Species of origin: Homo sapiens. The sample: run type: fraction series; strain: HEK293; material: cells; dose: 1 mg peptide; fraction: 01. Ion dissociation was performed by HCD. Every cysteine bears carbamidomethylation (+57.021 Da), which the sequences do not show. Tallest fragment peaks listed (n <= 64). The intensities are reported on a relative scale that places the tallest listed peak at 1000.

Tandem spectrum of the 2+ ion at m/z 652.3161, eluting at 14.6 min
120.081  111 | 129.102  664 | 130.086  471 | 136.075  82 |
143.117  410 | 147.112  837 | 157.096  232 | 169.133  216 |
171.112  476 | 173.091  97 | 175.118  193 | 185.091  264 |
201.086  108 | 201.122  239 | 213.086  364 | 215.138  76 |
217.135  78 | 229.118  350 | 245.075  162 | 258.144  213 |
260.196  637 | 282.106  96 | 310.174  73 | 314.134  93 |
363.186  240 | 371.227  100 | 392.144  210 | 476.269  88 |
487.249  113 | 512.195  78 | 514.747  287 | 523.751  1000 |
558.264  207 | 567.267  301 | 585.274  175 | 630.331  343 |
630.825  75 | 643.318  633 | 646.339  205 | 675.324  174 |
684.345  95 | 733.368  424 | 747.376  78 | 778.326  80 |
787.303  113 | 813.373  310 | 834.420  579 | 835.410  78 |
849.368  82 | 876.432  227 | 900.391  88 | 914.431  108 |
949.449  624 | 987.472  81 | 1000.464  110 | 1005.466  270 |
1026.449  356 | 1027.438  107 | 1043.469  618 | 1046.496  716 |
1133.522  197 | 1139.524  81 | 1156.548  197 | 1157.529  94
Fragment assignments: y1 147.112, y2 260.196, y5 646.339, y6 733.368, y7 834.420, y8 949.449, y9 1046.496, y9 2+ 523.751, y10 1133.522, y10 2+ 567.267, b2 171.112, b3 258.144, b11 1157.529, y1-H2O 129.102, y1-NH3 130.086, y3-NH3 371.227, y9-H2O 2+ 514.747, y10-H2O 2+ 558.264, b11-H2O 1139.524, a2 143.117, precursor-H2O 2+ 643.318, int SP-CO 157.096, int SP 185.091, int LS 201.122, int PD 213.086, int PDT 314.134
Putative peptide: GLSPDTSEEQIK 0.90
Mods: none | Molecular formula: C54H90N14O23 | Theoretical neutral mass: 1302.6303 Da | Precursor error: -9.7 ppm | Matched intensity: 63% | Cleavages seen: 8 of 11 | Protein: Heterogeneous nuclear ribonucleoprotein D-like (HNRNPDL, O14979) | Location: 239-250 | Precursor neutral mass: 1302.618 Da | Residues whose order the peaks leave open: G1-L2, E8-Q10